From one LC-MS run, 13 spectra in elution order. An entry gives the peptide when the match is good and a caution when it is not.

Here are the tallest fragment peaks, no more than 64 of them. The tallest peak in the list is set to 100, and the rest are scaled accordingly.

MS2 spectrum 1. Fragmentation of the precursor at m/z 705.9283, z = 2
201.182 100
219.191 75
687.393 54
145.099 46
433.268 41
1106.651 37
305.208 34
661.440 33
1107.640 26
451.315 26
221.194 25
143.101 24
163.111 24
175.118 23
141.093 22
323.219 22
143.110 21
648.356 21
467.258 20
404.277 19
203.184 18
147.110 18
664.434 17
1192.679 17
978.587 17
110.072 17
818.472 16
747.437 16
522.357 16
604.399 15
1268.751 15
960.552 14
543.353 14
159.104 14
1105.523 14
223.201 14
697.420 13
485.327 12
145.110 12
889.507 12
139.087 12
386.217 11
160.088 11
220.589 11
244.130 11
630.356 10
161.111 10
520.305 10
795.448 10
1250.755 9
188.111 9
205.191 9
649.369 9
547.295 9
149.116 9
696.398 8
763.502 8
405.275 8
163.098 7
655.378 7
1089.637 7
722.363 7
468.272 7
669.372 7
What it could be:
  [+304.2054]-QSQVAAAK[+304.2054]	99%
Mods: an iTRAQ 8-plex tag on the N-terminus and an iTRAQ 8-plex tag on K8
Backbone bonds with an ion: 7 of 7
From protein: ALG-2 interacting protein x (C7M84_005137, A0A3R7PT21)
Location: 130-137
Assignments: 405.275: a1, 433.268: b1, 451.315: y1, 520.305: b2, 522.357: y2, 630.356: b3-H2O, 648.356: b3, 664.434: y4, 697.420: prec-NH3²⁺, 747.437: b4, 763.502: y5, 818.472: b5, 889.507: b6, 960.552: b7, 978.587: y7

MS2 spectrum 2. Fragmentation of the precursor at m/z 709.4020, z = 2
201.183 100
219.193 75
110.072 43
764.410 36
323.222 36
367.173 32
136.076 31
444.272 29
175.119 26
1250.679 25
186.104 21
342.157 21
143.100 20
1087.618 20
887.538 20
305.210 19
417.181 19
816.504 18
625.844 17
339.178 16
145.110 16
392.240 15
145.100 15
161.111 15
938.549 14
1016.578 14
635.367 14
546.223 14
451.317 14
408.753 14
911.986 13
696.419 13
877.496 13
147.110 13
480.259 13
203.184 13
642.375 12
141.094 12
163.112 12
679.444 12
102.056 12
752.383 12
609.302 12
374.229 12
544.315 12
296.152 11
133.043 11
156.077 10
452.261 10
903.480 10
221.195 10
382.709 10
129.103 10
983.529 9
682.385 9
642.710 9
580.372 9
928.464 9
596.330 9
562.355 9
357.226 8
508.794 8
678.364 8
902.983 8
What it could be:
  TGAHIEISSAK[+304.2054]	75%
Assignments: 102.056: Imm-E, 110.072: Imm-H, 296.152: b6-H2O²⁺, 305.210: intact tag, 339.178: a4, 367.173: b4, 451.317: y1, 452.261: a5, 480.259: b5, 609.302: b6, 696.419: y4, 938.549: y6

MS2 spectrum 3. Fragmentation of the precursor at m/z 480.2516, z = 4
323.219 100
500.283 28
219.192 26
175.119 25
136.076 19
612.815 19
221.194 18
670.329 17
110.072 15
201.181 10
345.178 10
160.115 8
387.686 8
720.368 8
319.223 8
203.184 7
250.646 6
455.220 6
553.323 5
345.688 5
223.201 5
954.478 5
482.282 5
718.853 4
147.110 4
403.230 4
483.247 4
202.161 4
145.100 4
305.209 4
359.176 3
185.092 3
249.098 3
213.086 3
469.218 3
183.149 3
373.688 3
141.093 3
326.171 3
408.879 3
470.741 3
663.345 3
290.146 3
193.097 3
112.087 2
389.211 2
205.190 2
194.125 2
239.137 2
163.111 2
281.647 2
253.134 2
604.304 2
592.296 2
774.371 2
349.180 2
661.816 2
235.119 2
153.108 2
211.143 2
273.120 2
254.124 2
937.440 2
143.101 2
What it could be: unidentified

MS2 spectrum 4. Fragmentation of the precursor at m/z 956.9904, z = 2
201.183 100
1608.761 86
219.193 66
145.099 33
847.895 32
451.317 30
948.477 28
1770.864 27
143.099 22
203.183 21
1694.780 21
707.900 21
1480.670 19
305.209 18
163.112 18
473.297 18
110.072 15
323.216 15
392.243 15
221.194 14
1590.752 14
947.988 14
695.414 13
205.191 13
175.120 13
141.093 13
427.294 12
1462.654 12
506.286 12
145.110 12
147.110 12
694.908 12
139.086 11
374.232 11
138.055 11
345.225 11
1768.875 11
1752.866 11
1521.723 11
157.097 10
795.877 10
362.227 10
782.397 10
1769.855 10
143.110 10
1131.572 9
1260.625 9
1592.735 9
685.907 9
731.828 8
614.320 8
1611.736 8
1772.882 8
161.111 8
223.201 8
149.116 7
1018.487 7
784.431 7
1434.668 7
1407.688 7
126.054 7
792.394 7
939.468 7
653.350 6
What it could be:
  [+304.2054]-SNFELC[+57.0215]QQEK[+304.2054] and a sodium ion in place of a proton (+21.982 Da), position not fixed by the fragments	90%
From protein: Putative myosin heavy chain, non-muscle-like (C7M84_023302, A0A3R7MQU7)
Location: 991-1000
Assignments: 305.209: intact tag, 392.243: b1, 451.317: y1, 506.286: b2, 653.350: b3, 782.397: b4, 948.477: prec-NH3²⁺, 1018.487: y5, 1131.572: y6, 1260.625: y7, 1407.688: y8, 1462.654: b9, 1521.723: y9

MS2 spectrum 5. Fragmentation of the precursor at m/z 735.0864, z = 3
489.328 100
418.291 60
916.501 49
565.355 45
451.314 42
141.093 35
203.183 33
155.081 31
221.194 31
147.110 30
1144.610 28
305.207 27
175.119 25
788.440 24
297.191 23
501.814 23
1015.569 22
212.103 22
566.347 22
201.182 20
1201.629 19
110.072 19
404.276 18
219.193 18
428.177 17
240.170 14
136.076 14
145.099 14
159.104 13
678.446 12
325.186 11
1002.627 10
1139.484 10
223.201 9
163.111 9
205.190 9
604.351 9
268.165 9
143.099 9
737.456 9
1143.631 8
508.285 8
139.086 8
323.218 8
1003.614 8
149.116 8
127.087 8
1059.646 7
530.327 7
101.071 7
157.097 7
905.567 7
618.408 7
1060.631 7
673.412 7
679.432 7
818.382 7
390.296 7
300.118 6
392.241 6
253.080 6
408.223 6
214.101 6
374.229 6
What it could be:
  [+304.2054]-LAPSDQVQ[+0.9840]GPGIGINK[+304.2054]	98%
Mods: an iTRAQ 8-plex tag on the N-terminus, deamidation on Q8 and an iTRAQ 8-plex tag on K16
Backbone bonds with an ion: 12 of 15
From protein: Aminopeptidase (C7M84_014558, A0A423ST31)
Location: 156-171
Assignments: 101.071: Imm-Q, 127.087: int GP-CO, 155.081: int GP, 212.103: int GPG, 268.165: int PGI, 300.118: int PSD, 325.186: int GPGI, 390.296: a1, 418.291: b1, 428.177: int PSDQ, 451.314: y1, 489.328: b2, 501.814: y7²⁺, 530.327: y8²⁺, 565.355: y2, 673.412: b4, 678.446: y3, 788.440: b5, 905.567: y6, 916.501: b6, 1002.627: y7, 1015.569: b7, 1059.646: y8, 1144.610: b8, 1201.629: b9

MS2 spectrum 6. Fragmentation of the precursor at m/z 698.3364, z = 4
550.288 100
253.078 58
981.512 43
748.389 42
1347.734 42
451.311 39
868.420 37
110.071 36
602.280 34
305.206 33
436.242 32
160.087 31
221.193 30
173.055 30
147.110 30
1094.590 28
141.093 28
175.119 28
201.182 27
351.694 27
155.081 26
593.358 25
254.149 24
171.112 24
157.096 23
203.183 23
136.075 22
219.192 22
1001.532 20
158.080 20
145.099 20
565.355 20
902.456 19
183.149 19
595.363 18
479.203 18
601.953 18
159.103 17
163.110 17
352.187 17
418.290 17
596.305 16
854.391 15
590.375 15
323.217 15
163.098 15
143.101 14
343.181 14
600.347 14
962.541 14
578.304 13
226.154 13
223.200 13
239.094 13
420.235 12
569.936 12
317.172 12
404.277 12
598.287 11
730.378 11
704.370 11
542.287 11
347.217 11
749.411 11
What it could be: unidentified

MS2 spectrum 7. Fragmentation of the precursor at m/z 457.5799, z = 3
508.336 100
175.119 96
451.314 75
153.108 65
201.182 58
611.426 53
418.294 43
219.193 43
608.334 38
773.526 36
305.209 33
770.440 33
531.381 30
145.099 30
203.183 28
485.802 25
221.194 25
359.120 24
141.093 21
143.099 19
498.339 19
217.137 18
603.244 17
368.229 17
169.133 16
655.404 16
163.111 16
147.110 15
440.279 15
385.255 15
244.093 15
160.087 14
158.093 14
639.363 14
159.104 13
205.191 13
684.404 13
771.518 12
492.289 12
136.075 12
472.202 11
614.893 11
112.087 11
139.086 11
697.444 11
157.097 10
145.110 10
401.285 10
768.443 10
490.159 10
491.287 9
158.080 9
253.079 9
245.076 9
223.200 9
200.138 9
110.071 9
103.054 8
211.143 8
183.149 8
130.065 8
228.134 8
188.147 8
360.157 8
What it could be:
  IMDENLFGK[+304.2054]	99%
Mods: an iTRAQ 8-plex tag on K9
Backbone bonds with an ion: 5 of 8
From protein: Putative hemocytin (C7M84_019118, A0A3R7P7D5)
Location: 2754-2762
Assignments: 217.137: a2, 305.209: intact tag, 360.157: b3, 451.314: y1, 508.336: y2, 603.244: b5, 655.404: y3

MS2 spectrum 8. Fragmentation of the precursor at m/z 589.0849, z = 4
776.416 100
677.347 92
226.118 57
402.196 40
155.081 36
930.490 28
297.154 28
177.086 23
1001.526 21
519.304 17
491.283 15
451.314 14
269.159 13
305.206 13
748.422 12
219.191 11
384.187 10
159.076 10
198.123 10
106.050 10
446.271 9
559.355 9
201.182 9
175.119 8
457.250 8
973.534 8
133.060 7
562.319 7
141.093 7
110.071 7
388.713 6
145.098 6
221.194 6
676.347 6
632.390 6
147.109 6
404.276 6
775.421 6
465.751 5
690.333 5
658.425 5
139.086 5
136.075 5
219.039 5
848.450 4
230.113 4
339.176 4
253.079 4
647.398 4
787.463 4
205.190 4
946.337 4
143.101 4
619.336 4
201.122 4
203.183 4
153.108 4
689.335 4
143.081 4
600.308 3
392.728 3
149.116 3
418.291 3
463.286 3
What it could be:
  [+304.2054]-VDISN[+0.9840]NK[+304.2054]GEEVLATVR	55%
  [+304.2054]-VDISNN[+0.9840]K[+304.2054]GEEVLATVR	30%
Same sequence; the site is what is uncertain.
Assignments (top candidate): 175.119: y1, 404.276: b1, 446.271: y4, 519.304: b2, 559.355: y5, 632.390: b3, 658.425: y6, 775.421: b9-NH3²⁺, 787.463: y7, 848.450: b10²⁺, 930.490: b6-H2O, 973.534: y9

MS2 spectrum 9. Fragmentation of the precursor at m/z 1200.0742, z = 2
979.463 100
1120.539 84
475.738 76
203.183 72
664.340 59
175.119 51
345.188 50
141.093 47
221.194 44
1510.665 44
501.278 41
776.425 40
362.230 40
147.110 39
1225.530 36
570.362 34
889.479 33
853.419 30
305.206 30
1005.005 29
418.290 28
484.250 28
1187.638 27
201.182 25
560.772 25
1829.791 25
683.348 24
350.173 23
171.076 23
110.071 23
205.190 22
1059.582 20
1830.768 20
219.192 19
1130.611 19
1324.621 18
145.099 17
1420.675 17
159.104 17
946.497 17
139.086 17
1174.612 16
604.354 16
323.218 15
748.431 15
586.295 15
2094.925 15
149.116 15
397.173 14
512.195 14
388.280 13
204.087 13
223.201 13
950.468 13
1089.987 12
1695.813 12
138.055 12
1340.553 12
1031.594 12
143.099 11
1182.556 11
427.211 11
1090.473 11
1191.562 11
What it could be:
  K[+304.2054]HGFDGLDMDWEYPTQR	95%
Mods: an iTRAQ 8-plex tag on K1
Backbone bonds with an ion: 9 of 16
Assignments: 110.071: Imm-H, 175.119: y1, 484.250: y4-NH3, 501.278: y4, 570.362: b2, 664.340: y5, 889.479: b5, 946.497: b6, 979.463: y7, 1031.594: a7, 1059.582: b7, 1174.612: b8, 1191.562: prec-NH3²⁺, 1225.530: y9, 1340.553: y10, 1420.675: b10, 1510.665: y12, 1829.791: y15

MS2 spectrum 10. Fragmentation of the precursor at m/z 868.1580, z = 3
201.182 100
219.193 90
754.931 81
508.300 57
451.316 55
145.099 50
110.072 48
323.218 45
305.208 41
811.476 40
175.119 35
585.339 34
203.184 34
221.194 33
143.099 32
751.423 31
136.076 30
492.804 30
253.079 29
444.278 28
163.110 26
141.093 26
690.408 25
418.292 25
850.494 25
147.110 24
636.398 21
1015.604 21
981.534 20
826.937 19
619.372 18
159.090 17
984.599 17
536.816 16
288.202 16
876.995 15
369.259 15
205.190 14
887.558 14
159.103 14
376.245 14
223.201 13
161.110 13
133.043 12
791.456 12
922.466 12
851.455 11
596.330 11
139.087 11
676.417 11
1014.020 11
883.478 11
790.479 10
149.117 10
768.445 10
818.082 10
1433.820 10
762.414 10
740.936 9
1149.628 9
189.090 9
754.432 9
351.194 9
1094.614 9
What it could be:
  [+304.2054]-K[+304.2054]YN[+0.9840]GPPLEIMVDQGK[+304.2054]	98%
Mods: an iTRAQ 8-plex tag on the N-terminus, an iTRAQ 8-plex tag on K1, deamidation on N3 and an iTRAQ 8-plex tag on K15
Backbone bonds with an ion: 11 of 14
From protein: S-formylglutathione hydrolase (C7M84_002158, A0A3R7QHJ7)
Location: 182-196
Assignments: 136.076: Imm-Y, 369.259: b1²⁺, 451.316: y1, 508.300: b3²⁺, 536.816: b4²⁺, 585.339: b5²⁺, 619.372: y3-NH3, 636.398: y3, 690.408: b7²⁺, 751.423: y4, 754.931: b8²⁺, 811.476: b9²⁺, 850.494: y5, 876.995: b10²⁺, 981.534: y6, 1015.604: b3, 1094.614: y7

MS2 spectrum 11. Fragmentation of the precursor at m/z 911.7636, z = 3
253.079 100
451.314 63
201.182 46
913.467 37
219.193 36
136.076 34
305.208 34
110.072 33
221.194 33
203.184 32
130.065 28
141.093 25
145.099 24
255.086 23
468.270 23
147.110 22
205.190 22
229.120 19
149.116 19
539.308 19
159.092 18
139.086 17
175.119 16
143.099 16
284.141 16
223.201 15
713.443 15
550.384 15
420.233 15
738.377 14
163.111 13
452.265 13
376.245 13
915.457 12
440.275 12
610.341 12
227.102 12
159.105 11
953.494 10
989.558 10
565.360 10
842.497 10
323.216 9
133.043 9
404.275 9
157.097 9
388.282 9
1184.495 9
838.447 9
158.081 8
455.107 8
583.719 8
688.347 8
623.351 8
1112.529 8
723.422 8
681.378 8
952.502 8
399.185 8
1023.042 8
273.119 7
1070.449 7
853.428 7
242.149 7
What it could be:
  [+304.2054]-FGNN[+0.9840]GC[+57.0215]N[+0.9840]GGLM[+15.9949]DNAFEYVK[+304.2054]	95%
Mods: an iTRAQ 8-plex tag on the N-terminus, deamidation on N4, carbamidomethylation on C6, deamidation on N7, oxidation on M11 and an iTRAQ 8-plex tag on K19
Backbone bonds with an ion: 9 of 18
From protein: Cathepsin L (C7M84_020038, A0A423SD78)
Location: 231-249
Assignments: 133.043: Imm-C(cam), 136.076: Imm-Y, 451.314: y1, 550.384: y2, 623.351: b3, 713.443: y3, 738.377: b4, 842.497: y4, 989.558: y5, 1070.449: b7, 1184.495: b9

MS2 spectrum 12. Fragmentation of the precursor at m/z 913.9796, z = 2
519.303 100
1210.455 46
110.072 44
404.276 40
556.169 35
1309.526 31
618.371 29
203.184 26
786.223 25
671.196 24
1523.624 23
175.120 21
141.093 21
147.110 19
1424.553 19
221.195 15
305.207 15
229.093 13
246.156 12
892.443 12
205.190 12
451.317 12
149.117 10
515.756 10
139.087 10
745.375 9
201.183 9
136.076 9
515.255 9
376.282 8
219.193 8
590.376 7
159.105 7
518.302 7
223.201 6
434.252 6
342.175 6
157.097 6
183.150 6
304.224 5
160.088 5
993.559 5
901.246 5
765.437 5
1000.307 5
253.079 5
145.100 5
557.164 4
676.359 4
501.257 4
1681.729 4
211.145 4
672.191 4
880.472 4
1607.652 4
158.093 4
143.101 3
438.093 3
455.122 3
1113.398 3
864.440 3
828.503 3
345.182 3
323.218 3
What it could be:
  NNLESYILDAQDK[+304.2054]	45%
Assignments: 136.076: Imm-Y, 229.093: b2, 342.175: b3, 451.317: y1, 765.437: y4, 880.472: y5, 993.559: y6

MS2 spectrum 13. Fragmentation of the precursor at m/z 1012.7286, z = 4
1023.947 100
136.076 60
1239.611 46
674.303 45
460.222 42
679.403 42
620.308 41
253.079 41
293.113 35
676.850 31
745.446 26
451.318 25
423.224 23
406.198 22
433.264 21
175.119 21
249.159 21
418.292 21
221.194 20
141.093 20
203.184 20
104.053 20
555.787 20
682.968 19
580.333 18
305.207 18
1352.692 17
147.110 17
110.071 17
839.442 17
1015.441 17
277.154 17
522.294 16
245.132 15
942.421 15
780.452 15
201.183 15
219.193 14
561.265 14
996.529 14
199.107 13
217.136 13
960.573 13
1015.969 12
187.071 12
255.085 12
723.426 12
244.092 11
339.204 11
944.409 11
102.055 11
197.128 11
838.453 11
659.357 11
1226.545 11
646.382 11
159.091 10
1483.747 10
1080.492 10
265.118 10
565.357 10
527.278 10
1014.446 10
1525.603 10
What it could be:
  [+304.2054]-GAFVTTDGGELMLYELPPVEVHSC[+57.0215]DQNHP[+15.9949]C[+57.0215]QAR	50%
  [+304.2054]-GAFVTTDGGELMLYELPPVEVHSC[+57.0215]DQNH[+15.9949]PC[+57.0215]QAR	15%
  [+304.2054]-GAFVTTDGGELMLYELPPVEVH[+15.9949]SC[+57.0215]DQNHPC[+57.0215]QAR	15%
Same sequence; the site is what is uncertain.
Assignments (top candidate): 102.055: Imm-E, 104.053: Imm-M, 110.071: Imm-H, 136.076: Imm-Y, 175.119: y1, 244.092: int GGE, 406.198: int LYE, 423.224: int PPVE, 433.264: b2, 522.294: int PPVEV, 580.333: b3, 679.403: b4, 682.968: y17³⁺, 780.452: b5, 996.529: b7, 1015.441: y17-NH3²⁺, 1023.947: y17²⁺, 1080.492: y18²⁺, 1226.545: y20²⁺, 1239.611: b10, 1352.692: b11, 1483.747: b12, 1525.603: y12

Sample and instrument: Organism: Penaeus vannamei. Conditions of this sample: material: hepatopancreas; treatment: white spot syndrome virus infection; time: 12 h post infection. Digested with trypsin. Instrument of acquisition: Q Exactive HF.